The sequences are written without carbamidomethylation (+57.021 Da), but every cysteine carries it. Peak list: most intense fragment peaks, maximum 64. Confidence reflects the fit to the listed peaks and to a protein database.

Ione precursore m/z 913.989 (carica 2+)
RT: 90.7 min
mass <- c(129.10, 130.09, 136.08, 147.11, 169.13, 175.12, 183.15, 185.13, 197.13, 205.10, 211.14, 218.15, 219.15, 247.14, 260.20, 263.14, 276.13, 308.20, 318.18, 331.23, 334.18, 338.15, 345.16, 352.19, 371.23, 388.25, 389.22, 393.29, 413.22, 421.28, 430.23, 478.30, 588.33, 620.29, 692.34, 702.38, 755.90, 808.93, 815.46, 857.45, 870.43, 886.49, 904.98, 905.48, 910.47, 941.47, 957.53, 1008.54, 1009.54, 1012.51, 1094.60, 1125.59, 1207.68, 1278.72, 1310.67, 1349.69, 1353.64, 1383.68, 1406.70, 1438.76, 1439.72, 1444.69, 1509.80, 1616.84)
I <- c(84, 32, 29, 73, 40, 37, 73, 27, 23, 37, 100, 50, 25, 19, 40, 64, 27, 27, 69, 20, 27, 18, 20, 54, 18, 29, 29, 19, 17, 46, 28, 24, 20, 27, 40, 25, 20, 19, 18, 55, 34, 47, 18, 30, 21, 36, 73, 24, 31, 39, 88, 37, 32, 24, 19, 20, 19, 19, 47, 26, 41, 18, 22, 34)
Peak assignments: 147.11 is y1+ +K; 260.20 is y2+ +L; 388.25 is y3+ +Q; 588.33 is y5+ +AE; 702.38 is y6+ +N; 815.46 is y7+ +L; 886.49 is y8+ +A; 957.53 is y9+ +A; 1094.60 is y10+ +H; 1207.68 is y11+ +L; 1278.72 is y12+ +A; 1438.76 is y13+ +C; 1509.80 is y14+ +A; 205.10 is b2+ +GF; 318.18 is b3+ +I; 389.22 is b4+ +A; 620.29 is b6+ +CA; 870.43 is b8+ +LH; 941.47 is b9+ +A; 1012.51 is b10+ +A; 1125.59 is b11+ +L; 1310.67 is b13+ +NA; 1439.72 is b14+ +E; 129.10 is y1-H2O+; 130.09 is y1-NH3+; 371.23 is y3-NH3+; 904.98 is p-H2O++; 185.13 is internal IA; 345.16 is internal IAC; 905.48 is p-H2O++ M+1
Candidate: GFIACALHAALNAEQLK (confidence 90%)
Molecular formula: C81H131N23O23S | Calculated monoisotopic mass: 1825.9509 Da | Intensity explained: 50% | Precursor neutral mass: 1825.963 Da

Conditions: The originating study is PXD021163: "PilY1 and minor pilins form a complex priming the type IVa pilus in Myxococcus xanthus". This sample is of Myxococcus xanthus DK 1622 origin. The sample: strain: DK1622 derivative. Digestion: trypsin. What were the spectra measured on? Q Exactive.